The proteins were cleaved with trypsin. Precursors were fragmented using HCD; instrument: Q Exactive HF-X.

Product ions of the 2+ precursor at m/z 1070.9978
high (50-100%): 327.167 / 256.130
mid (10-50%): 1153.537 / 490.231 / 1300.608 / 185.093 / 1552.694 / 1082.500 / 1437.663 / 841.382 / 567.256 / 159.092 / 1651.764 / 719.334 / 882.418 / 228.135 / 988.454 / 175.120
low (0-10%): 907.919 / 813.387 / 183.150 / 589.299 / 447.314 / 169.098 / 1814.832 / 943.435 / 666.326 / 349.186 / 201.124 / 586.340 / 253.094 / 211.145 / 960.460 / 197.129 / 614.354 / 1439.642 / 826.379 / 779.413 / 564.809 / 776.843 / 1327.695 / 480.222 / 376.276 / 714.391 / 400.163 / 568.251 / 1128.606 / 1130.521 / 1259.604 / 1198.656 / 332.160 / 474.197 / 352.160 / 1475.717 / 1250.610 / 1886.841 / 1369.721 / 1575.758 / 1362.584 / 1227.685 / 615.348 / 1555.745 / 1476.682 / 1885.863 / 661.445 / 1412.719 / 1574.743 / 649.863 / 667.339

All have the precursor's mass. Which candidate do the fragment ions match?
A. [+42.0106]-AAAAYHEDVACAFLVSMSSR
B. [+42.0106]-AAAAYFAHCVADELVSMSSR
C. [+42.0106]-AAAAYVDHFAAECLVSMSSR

Selected: C, [+42.0106]-AAAAYVDHFAAECLVSMSSR.

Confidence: 99%
Identified fragments: 327.167 = b4 | 256.130 = b3 | 1153.537 = y11 | 490.231 = b5 | 1300.608 = y12 | 185.093 = b2 | 1552.694 = y14 | 1082.500 = y10 | 1437.663 = y13 | 841.382 = b8 | 567.256 = y5 | 1651.764 = y15 | 719.334 = y13(2+) | 882.418 = y8 | 228.135 = a3 | 988.454 = b9 | 175.120 = y1 | 907.919 = y16(2+) | 813.387 = a8 | 589.299 = b6 | 1814.832 = y16 | 943.435 = y17(2+) | 666.326 = y6 | 349.186 = y3 | 253.094 = int. DH | 960.460 = a9 | 826.379 = y15(2+) | 779.413 = y7 | 776.843 = y14(2+) | 480.222 = y4 | 400.163 = int. DHF | 1130.521 = b11 | 332.160 = y3-NH3 | 352.160 = int. VDH | 1575.758 = b15 isotope | 1362.584 = b13 | 1885.863 = y17 | 1574.743 = b15